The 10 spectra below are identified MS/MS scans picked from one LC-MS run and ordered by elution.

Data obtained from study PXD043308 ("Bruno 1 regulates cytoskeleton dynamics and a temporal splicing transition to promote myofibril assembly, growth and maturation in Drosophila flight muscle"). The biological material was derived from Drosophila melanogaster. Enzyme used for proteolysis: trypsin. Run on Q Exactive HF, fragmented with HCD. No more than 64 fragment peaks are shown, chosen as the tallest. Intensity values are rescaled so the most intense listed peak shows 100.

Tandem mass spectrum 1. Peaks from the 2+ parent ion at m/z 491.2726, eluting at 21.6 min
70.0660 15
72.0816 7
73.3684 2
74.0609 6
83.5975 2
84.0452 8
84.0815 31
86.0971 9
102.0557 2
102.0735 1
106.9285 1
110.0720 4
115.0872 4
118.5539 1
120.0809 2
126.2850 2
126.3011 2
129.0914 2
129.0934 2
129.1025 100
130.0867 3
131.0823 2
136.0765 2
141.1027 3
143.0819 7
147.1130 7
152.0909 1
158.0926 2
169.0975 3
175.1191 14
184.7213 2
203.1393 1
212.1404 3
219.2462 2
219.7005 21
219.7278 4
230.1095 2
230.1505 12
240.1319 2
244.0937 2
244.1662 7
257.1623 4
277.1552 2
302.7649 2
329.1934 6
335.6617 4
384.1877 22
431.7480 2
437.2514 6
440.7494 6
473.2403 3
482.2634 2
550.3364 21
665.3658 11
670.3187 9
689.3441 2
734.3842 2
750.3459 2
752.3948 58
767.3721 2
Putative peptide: TKSDIYVR
Estimated probability: 99%
Modifications: none | Molecular formula: C43H72N12O14 | Measured neutral mass: 980.531 Da
Peak assignments: imm. V at 72.08 | a1 at 74.06 | imm. K-NH3 at 84.08 | imm. L/I at 86.10 | imm. Y at 136.08 | y1-NH3 at 158.09 | y1 at 175.12 | b2-H2O at 212.14 | b2 at 230.15 | y2-NH3 at 257.16 | y7-H2O++ at 431.75 | y3 at 437.25 | y7++ at 440.75 | precursor-H2O++ at 482.26 | y4 at 550.34 | y5 at 665.37 | y6-H2O at 734.38 | y6 at 752.39

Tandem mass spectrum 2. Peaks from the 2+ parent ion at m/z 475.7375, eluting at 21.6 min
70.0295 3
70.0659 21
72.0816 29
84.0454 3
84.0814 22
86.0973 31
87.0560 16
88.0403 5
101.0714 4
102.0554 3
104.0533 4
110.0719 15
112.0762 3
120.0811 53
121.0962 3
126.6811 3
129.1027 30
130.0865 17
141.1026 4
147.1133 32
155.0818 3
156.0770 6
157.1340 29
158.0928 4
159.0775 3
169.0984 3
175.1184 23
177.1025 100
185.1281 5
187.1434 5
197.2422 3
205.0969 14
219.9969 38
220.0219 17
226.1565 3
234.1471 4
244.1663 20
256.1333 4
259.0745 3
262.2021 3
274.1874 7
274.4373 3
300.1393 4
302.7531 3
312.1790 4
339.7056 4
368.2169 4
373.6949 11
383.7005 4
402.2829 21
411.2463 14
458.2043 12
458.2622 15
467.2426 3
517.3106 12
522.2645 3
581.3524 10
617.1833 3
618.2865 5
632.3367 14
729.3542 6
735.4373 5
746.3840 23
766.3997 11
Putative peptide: GFNDDVRK
Estimated probability: 98%
Modifications: none | Molecular formula: C40H63N13O14 | Measured neutral mass: 949.460 Da
Peak assignments: imm. V at 72.08 | imm. K-NH3 at 84.08 | imm. N at 87.06 | imm. D at 88.04 | imm. F at 120.08 | y1-H2O at 129.10 | y1-NH3 at 130.09 | y1 at 147.11 | a2 at 177.10 | b2 at 205.10 | y6++ at 373.69 | y3 at 402.28 | y4 at 517.31 | y5 at 632.34 | y6-NH3 at 729.35 | y6 at 746.38

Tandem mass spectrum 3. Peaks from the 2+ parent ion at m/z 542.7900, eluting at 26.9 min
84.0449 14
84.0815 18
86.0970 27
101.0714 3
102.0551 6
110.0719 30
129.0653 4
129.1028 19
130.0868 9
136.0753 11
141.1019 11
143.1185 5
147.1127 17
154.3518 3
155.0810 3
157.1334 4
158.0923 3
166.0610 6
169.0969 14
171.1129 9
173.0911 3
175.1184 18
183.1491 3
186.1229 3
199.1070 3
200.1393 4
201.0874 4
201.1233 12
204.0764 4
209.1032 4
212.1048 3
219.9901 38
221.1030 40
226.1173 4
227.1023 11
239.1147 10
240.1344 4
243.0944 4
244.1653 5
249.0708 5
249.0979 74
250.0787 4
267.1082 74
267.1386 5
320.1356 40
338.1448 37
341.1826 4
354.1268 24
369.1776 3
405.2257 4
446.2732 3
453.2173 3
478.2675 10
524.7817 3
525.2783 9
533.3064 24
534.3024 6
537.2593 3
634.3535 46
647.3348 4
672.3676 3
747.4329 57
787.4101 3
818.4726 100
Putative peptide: EHALTSGTIR
Estimated probability: 99%
Modifications: none | Molecular formula: C45H77N15O16 | Measured neutral mass: 1083.565 Da
Peak assignments: imm. E-H2O at 84.04 | imm. L/I at 86.10 | a1 at 102.06 | imm. H at 110.07 | y1-NH3 at 158.09 | y1 at 175.12 | internal HA at 209.10 | a2 at 239.11 | b2-H2O at 249.10 | b2 at 267.11 | b3-H2O at 320.14 | b3 at 338.14 | y4 at 446.27 | y9++ at 478.27 | y5 at 533.31 | y6 at 634.35 | y7 at 747.43 | y8 at 818.47

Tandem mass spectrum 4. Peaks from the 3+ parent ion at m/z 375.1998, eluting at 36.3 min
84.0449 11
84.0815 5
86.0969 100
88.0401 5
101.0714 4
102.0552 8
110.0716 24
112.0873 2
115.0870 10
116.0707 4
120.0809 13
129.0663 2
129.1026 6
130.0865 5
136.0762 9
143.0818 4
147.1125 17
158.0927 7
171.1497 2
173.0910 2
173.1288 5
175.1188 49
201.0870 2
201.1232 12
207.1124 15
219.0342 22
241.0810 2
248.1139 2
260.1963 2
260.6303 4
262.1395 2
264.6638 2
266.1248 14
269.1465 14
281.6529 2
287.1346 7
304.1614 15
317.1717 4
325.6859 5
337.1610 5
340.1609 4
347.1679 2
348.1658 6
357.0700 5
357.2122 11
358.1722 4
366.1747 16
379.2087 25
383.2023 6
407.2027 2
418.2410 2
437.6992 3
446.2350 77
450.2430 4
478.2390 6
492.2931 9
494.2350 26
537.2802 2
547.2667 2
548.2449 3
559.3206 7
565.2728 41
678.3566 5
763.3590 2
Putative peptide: DIHQALAAER
Estimated probability: 99%
Modifications: none | Molecular formula: C47H78N16O16 | Measured neutral mass: 1122.578 Da
Peak assignments: imm. E-H2O at 84.04 | imm. L/I at 86.10 | a1 at 88.04 | imm. Q at 101.07 | imm. E at 102.06 | imm. H at 110.07 | imm. R-NH3 at 112.09 | internal AA-CO at 115.09 | internal AA at 143.08 | y1-NH3 at 158.09 | internal AE-CO at 173.09 | y1 at 175.12 | internal AE at 201.09 | a2 at 201.12 | internal HQ at 266.12 | y2-NH3 at 287.13 | y2 at 304.16 | internal HQA at 337.16 | b3-H2O at 348.17 | y3-NH3 at 358.17 | b3 at 366.17 | internal IHQ at 379.21 | y4 at 446.24 | internal IHQA at 450.24 | b4 at 494.24 | a5 at 537.28 | b5-H2O at 547.27 | b5-NH3 at 548.24 | y5 at 559.32 | b5 at 565.27 | b6 at 678.36

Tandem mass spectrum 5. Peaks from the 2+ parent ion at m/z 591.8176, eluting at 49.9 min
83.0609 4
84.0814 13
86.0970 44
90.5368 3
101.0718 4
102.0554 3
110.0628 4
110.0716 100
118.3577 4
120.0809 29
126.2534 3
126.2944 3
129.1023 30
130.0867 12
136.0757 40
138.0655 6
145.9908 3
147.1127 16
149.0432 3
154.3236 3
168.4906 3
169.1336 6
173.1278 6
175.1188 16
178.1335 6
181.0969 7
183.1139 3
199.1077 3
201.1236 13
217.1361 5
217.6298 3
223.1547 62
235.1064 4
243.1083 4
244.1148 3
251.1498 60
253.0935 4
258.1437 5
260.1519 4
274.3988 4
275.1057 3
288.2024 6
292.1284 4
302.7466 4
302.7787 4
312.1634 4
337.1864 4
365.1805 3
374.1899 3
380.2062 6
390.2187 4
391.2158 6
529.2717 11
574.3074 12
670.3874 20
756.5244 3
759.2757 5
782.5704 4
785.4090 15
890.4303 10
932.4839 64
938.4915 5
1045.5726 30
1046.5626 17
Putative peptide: HLFDEVIGPR
Estimated probability: 98%
Modifications: none | Molecular formula: C54H83N15O15 | Measured neutral mass: 1181.621 Da
Peak assignments: imm. L/I at 86.10 | imm. E at 102.06 | imm. H at 110.07 | imm. F at 120.08 | y1 at 175.12 | a2 at 223.15 | b2 at 251.15 | y3-NH3 at 312.16 | b3-H2O at 380.21 | y6 at 670.39 | y7 at 785.41 | y8 at 932.48 | y9 at 1045.57

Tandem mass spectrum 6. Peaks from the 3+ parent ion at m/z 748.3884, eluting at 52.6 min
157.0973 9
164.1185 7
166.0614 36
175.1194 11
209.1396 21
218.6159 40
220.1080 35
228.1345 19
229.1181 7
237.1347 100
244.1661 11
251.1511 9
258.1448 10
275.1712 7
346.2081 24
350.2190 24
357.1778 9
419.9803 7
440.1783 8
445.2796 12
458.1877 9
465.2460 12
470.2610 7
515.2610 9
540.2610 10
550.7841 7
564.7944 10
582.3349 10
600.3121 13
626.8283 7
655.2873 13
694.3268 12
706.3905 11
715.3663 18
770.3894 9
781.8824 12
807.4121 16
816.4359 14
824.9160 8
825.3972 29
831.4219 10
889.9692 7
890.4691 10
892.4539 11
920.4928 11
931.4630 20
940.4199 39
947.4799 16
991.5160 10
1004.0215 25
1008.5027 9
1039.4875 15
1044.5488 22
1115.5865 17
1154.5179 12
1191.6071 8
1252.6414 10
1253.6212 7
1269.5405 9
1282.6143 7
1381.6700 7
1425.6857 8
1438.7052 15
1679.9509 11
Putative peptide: VHLDIQVGEHAIDYAHVAQK
Estimated probability: 99%
Modifications: none | Molecular formula: C100H155N29O30 | Measured neutral mass: 2242.143 Da
Peak assignments: internal VG at 157.10 | a2 at 209.14 | internal QV at 228.13 | internal LD at 229.12 | b2 at 237.13 | internal HL at 251.15 | y2-NH3 at 258.14 | y2 at 275.17 | y3 at 346.21 | b3 at 350.22 | internal DIQ at 357.18 | y4 at 445.28 | b4 at 465.25 | internal LDIQ at 470.26 | b10++ at 564.79 | y5 at 582.33 | b11++ at 600.31 | y11++ at 626.83 | b6 at 706.39 | y19+++ at 715.37 | y7 at 816.44 | y15-NH3++ at 824.92 | b15++ at 831.42 | y16++ at 889.97 | y16++ iso1 at 890.47 | y8 at 931.46 | y17++ at 947.48 | b9 at 991.52 | y18++ at 1004.02 | y9 at 1044.55 | y10 at 1115.59 | y11 at 1252.64 | y12 at 1381.67 | y13 at 1438.71

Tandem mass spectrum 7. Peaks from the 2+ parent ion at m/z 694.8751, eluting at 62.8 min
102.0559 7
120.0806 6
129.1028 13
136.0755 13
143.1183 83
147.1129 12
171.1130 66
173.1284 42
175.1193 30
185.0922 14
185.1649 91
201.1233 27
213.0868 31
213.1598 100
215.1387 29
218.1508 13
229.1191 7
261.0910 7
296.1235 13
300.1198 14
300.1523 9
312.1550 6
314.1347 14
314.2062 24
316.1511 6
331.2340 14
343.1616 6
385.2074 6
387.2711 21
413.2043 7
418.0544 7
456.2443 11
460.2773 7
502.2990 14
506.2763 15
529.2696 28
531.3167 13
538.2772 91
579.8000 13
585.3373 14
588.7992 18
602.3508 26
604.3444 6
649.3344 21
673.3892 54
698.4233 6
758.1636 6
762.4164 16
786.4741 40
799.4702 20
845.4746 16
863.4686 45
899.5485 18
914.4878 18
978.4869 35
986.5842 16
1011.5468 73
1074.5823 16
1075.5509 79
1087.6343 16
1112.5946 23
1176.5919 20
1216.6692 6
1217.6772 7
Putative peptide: VLTPDTLM(ox)DLVR
Estimated probability: 99%
Modifications: oxidation on M8 | Molecular formula: C60H105N15O20S | Measured neutral mass: 1387.736 Da
Peak assignments: y1 at 175.12 | internal PD-CO at 185.09 | a2 at 185.16 | internal DL-CO at 201.12 | internal PD at 213.09 | b2 at 213.16 | internal LT at 215.14 | internal DL at 229.12 | internal TPD-H2O at 296.12 | internal TPD at 314.13 | b3 at 314.21 | y3 at 387.27 | y4 at 502.30 | y9-CH4SO++ at 506.28 | y9-H2O++ at 529.27 | y9++ at 538.28 | y10-H2O++ at 579.80 | y5-CH4SO at 585.34 | y10++ at 588.80 | y5 at 649.33 | y6-CH4SO at 698.42 | y6 at 762.42 | y7-CH4SO at 799.47 | y7 at 863.47 | y8 at 978.49 | y9-CH4SO at 1011.55 | y9 at 1075.55 | y10-CH4SO at 1112.59 | y10 at 1176.59
Another precursor seems to contribute: AVETSLLAAAELAK/2 at m/z 693.90, with y1 at 147.11 | b2 at 171.11 | y2 at 218.15 | y3 at 331.23 | y4 at 460.28 | y5 at 531.32 | y6 at 602.35 | y7 at 673.39 | y8 at 786.47 | y10 at 986.58 | y11 at 1087.63

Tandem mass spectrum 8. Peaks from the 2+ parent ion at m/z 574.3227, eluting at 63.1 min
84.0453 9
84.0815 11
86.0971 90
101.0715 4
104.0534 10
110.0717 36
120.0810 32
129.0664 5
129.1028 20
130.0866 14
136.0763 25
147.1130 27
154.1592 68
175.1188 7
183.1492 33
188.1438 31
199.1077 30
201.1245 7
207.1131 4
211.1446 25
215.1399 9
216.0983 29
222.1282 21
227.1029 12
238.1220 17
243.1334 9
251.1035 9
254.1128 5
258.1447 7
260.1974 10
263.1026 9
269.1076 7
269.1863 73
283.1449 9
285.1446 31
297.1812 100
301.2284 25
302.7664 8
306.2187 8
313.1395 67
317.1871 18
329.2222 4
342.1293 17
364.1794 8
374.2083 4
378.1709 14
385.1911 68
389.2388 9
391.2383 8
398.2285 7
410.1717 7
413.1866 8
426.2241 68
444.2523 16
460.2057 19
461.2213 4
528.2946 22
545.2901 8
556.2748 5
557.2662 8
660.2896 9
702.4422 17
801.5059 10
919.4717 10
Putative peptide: TNMVSLLLEK
Estimated probability: 99%
Modifications: none | Molecular formula: C50H90N12O16S | Measured neutral mass: 1146.631 Da
Peak assignments: imm. E-H2O at 84.05 | imm. K-NH3 at 84.08 | imm. L/I at 86.10 | imm. M at 104.05 | y1-H2O at 129.10 | y1-NH3 at 130.09 | y1 at 147.11 | b2 at 216.10 | y2-H2O at 258.14 | y3 at 389.24 | y6 at 702.44 | y7 at 801.51

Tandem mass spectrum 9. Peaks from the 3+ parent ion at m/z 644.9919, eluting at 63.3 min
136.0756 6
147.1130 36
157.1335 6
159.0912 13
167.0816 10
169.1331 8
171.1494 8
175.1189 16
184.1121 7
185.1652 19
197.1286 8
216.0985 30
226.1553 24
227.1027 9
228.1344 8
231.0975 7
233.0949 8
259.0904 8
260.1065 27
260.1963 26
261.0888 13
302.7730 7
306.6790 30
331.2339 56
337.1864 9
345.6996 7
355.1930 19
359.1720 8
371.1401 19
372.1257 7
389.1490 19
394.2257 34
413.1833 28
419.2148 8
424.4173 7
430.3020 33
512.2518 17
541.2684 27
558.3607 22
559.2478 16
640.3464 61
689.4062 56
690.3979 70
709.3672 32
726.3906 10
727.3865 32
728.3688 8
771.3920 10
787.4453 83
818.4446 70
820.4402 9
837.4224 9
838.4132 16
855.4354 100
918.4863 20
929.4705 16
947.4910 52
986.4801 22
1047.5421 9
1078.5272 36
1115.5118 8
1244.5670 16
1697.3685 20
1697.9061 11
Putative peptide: KPEWVSQMEEMQVALK
Estimated probability: 99%
Modifications: none | Molecular formula: C85H137N21O26S2 | Measured neutral mass: 1931.954 Da
Peak assignments: y1 at 147.11 | imm. W at 159.09 | internal SQ at 216.10 | b2 at 226.16 | internal PE at 227.10 | internal QV at 228.13 | internal EE-CO at 231.10 | internal ME-CO at 233.09 | internal EE at 259.09 | internal QM at 260.11 | y2 at 260.20 | internal ME at 261.09 | y3 at 331.23 | b3-H2O at 337.19 | b3 at 355.19 | internal MQV at 359.17 | internal QME-H2O at 371.14 | internal QME at 389.15 | internal PEW at 413.18 | b7-H2O++ at 419.21 | y4 at 430.30 | internal PEWV at 512.25 | y5 at 558.36 | b5 at 640.35 | y6 at 689.41 | b6-H2O at 709.37 | b6 at 727.39 | y7 at 818.44 | b7-H2O at 837.42 | b7-NH3 at 838.41 | b7 at 855.44 | y8-H2O at 929.47 | y8 at 947.49 | b8 at 986.48 | y9 at 1078.53 | b9 at 1115.51 | b10 at 1244.57

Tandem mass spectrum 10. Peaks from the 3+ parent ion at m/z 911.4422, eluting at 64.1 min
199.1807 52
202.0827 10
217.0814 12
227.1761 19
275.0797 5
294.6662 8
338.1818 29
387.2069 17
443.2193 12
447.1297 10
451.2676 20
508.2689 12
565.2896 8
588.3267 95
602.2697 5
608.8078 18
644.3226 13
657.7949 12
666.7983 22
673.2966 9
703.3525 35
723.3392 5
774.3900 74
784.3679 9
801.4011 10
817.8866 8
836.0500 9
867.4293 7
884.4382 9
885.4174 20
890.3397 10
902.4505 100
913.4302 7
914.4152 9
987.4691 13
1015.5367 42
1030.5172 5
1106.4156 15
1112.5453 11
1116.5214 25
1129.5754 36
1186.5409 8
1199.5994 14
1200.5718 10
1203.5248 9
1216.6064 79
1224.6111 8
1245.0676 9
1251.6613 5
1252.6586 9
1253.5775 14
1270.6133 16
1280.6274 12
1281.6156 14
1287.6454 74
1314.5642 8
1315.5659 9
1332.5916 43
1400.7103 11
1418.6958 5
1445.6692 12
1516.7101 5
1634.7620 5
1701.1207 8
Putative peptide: LLC(cam)NGDKWESEIASNLQADHLYR
Estimated probability: 99%
Modifications: carbamidomethylation on C3 | Molecular formula: C118H182N34O39S | Measured neutral mass: 2731.305 Da
Peak assignments: a2 at 199.18 | internal SN at 202.08 | internal ES at 217.08 | b2 at 227.18 | internal C(cam)N at 275.08 | y4++ at 294.67 | y2 at 338.18 | b3 at 387.21 | y7-NH3++ at 443.22 | internal C(cam)NGD at 447.13 | y3 at 451.27 | y8++ at 508.27 | y9++ at 565.29 | y4 at 588.33 | b10++ at 602.27 | y10++ at 608.81 | y11++ at 644.32 | b11-H2O++ at 657.79 | b11++ at 666.80 | b6 at 673.30 | y5 at 703.35 | b12++ at 723.34 | y6 at 774.39 | b7-NH3 at 784.37 | b7 at 801.40 | y21+++ at 836.05 | y7-H2O at 884.44 | y7-NH3 at 885.42 | y7 at 902.45 | b8 at 987.47 | y8 at 1015.54 | y17++ at 1030.52 | y9-NH3 at 1112.55 | b9 at 1116.52 | y9 at 1129.58 | y10 at 1216.61 | y21-NH3++ at 1245.07 | y21++ at 1253.58 | y11-NH3 at 1270.61 | y11 at 1287.65 | b11-H2O at 1314.56 | b11-NH3 at 1315.57 | b11 at 1332.59 | b12 at 1445.67 | b13 at 1516.71